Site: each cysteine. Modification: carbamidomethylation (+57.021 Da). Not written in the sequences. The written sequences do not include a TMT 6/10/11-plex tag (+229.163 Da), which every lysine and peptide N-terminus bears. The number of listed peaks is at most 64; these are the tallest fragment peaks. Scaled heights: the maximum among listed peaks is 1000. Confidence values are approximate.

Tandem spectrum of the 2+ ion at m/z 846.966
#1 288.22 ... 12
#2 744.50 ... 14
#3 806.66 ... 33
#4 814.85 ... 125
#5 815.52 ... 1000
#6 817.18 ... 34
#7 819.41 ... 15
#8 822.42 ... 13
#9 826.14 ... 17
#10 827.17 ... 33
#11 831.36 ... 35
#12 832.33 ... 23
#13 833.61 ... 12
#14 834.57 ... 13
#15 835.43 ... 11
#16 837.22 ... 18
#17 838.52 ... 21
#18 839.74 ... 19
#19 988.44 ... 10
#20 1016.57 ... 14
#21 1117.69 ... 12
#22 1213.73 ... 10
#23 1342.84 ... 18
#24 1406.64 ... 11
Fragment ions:
288.22: y2 +LR
Shortlist:
  SIM[+15.9949]ELMNVLELR (confidence 55%)
  something else (confidence 45%)

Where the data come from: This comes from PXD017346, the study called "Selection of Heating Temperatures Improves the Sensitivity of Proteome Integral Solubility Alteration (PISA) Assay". The sample was prepared from Homo sapiens. Sample conditions: material: cell line lysate. The protease used was trypsin. Instrument: Orbitrap Fusion; fragmentation: CID. Low-resolution MS/MS; allow 0.5 m/z on fragment masses.